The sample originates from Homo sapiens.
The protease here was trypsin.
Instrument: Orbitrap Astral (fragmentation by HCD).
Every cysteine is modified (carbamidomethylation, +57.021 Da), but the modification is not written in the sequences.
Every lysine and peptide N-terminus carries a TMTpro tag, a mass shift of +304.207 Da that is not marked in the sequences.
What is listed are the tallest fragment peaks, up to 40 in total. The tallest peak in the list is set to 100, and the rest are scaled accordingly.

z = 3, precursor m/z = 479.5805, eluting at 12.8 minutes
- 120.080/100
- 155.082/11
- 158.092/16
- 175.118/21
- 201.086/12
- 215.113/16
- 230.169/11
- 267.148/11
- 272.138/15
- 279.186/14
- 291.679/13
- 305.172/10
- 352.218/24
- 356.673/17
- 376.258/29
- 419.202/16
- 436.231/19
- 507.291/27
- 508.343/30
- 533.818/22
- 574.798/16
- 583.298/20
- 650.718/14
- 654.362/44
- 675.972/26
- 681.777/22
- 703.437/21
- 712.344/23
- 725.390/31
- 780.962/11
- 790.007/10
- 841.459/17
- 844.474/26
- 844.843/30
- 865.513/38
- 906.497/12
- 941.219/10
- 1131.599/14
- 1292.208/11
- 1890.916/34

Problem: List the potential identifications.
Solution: AMFAEFFGGR (confidence 99%)

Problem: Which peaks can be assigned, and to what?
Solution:
Imm-F 120.080
b3+ 654.362
b4+ 725.390
b1+ 376.258
b2+ 507.291
y6+ 712.344
y1+ 175.118
y5+ 583.298
y4+ 436.231
y6++ 356.673
y1-NH3+ 158.092
y2-NH3+ 215.113
y4-NH3+ 419.202
y3-NH3+ 272.138
internal AE 201.086

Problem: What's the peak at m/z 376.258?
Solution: The signal at m/z 376.258 corresponds to b1+, namely the first residue (A), charge 1+.

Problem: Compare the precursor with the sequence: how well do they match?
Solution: Theory gives m/z 479.5820; the error is then -3.2 ppm.

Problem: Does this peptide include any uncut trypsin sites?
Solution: No, none.